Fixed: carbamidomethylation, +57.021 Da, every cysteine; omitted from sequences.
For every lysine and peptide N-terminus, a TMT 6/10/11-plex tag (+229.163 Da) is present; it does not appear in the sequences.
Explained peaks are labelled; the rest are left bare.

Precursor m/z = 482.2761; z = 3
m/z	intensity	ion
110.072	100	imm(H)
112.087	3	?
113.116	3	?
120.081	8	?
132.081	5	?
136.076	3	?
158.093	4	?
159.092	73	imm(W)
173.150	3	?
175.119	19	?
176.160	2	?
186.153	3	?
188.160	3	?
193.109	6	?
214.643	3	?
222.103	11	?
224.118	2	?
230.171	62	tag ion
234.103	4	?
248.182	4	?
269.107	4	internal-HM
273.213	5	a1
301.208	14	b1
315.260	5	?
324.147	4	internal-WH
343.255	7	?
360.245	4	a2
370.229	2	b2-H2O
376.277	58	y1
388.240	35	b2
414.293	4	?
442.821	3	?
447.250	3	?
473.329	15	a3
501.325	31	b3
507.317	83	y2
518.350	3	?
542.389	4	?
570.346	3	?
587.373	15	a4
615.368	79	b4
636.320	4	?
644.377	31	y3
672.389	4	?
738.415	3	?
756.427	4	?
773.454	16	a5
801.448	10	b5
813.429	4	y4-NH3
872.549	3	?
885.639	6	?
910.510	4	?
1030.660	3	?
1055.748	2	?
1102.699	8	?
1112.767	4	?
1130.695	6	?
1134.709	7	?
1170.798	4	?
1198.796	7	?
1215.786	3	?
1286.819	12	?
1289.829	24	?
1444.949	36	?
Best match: ASLNWHMK (almost certain)
Modified residues: only the fixed ones
Formula: C60[13C]8H107N15[15N]2O15S
Mass error: +0.2 ppm
Intensity explained: 72%
Backbone bonds with an ion: 7 of 7
Observed mass: 1443.806 Da
Order taken from the database: none

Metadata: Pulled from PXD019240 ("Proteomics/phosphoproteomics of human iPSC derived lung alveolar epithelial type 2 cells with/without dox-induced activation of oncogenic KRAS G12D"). The sample derives from Homo sapiens. Experimental condition: strain: iPSC line with NKX2-1 GFP and SFTPC tdTomato reporters; material: iPSC-derived alveolar epithelial type 2 cells; genotype: doxycycline-inducible KRAS G12D in AAVS1; extract: whole proteome; tmt mix: doxycycline vs vehicle. The proteins were cleaved with trypsin. Instrument: Q Exactive HF-X. The software merged each recognised isotope cluster into one peak at charge 1.